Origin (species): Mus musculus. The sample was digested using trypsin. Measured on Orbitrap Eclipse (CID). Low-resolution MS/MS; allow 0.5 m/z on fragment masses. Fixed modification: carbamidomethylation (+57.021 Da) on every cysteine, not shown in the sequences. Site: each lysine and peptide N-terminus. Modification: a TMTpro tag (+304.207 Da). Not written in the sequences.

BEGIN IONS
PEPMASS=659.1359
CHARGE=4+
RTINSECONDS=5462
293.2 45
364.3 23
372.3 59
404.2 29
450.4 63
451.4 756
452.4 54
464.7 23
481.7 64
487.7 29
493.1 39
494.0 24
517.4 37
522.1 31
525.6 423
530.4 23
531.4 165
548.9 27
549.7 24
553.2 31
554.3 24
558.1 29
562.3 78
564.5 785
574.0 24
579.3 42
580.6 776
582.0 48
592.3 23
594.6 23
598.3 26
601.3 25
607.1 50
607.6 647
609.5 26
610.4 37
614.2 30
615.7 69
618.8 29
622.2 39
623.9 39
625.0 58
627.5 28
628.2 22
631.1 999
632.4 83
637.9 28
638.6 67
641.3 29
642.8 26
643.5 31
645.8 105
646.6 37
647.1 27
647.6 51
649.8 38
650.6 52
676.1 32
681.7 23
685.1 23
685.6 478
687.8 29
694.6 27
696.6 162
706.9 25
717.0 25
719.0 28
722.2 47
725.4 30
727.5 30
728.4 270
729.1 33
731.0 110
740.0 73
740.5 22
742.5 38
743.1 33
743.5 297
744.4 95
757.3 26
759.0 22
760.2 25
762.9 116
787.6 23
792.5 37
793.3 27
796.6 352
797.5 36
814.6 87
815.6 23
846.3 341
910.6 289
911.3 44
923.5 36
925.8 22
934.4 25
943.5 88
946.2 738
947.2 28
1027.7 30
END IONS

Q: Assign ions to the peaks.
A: 451.4 = y(1), 580.6 = y(2), 743.5 = y(3), 814.6 = y(4), 943.5 = y(5), 517.4 = b(2), 645.8 = b(6) 2+, 696.6 = b(7) 2+, 796.6 = b(9) 2+, 846.3 = b(10) 2+, 910.6 = b(11) 2+, 946.2 = b(12) 2+, 731.0 = b(8)-H2O 2+, 452.4 = y(1) isotope, 744.4 = y(3) isotope, 815.6 = y(4) isotope

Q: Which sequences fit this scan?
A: VLPDKETSLVEAYEK
Estimated probability: 99%

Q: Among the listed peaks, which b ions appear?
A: b2, b6, b7, b9, b10, b11 and b12.

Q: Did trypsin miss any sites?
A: The sequence shows 1: after K5.

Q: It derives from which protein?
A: Dihydropyrimidinase-related protein 5 (Dpysl5, Q9EQF6), residues 101 to 115.

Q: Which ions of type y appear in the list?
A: y1, y2, y3, y4 and y5.